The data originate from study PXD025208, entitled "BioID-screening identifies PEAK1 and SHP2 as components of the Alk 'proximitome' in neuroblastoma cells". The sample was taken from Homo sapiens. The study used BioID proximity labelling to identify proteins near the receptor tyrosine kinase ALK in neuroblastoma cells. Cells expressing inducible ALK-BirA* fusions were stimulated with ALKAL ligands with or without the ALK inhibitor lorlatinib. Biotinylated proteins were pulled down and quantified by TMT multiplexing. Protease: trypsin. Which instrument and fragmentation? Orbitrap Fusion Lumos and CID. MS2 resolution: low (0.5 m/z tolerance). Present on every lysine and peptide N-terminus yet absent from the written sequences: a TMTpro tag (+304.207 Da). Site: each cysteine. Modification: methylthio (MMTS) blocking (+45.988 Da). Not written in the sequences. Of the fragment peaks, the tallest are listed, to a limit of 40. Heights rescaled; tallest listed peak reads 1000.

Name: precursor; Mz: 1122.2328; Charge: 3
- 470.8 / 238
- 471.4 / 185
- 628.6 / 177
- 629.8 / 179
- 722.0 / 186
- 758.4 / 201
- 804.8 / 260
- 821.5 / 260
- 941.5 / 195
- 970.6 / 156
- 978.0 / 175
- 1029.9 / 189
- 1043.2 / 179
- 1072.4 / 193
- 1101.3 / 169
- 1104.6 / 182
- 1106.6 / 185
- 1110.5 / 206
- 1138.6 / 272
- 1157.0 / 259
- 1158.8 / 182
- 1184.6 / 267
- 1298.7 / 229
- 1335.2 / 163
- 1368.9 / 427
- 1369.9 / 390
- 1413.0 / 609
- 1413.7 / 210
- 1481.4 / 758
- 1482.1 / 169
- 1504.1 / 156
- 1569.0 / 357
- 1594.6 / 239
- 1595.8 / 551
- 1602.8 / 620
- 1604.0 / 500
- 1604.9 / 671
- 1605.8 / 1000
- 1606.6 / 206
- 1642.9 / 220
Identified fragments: no ion series assigned
Rank 1: no peptide assigned